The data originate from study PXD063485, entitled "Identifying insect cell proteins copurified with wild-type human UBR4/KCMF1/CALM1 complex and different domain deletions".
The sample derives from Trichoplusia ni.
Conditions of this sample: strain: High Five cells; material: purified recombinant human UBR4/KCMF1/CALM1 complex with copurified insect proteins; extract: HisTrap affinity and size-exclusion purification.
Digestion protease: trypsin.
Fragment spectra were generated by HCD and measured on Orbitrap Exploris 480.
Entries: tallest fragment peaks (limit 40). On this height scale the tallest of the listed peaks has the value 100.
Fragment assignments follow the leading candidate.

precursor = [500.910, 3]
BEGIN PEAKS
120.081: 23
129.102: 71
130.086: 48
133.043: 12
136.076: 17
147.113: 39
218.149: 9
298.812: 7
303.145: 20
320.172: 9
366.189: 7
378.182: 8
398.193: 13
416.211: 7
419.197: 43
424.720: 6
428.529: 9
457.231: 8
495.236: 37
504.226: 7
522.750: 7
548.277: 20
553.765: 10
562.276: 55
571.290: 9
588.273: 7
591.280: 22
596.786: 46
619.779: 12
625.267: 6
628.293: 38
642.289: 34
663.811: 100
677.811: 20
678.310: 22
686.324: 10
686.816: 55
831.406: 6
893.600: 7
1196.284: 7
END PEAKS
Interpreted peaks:
y1 +K 147.113
y2 +A 218.149
y3 +C(cam) 378.182
y8^2 522.750
y9^2 +H 591.280
b2 +YR 320.172
b3 +H 457.231
b8^2 562.276
b9^2 +C(cam) 642.289
b10^2 +A 677.811
y1-18 129.102
y1-17 130.086
b2-17 303.145
b8-17^2 553.765
precursor-17^3 495.236
F immonium 120.081
C(cam) immonium 133.043
Y immonium 136.076
b10^2+i 678.310
Matches:
1) YRHFSRFEC(cam)AK: 0.99
Calculated monoisotopic mass: 1499.7092 Da
Explained intensity: 53%
Backbone bonds with an ion: 5 of 10
From protein: Uncharacterized protein LOC113508980 isoform X1 (LOC113508980, A0A7E5X457)
Residues: 315-325
Species: Trichoplusia ni
Neutral mass: 1499.708 Da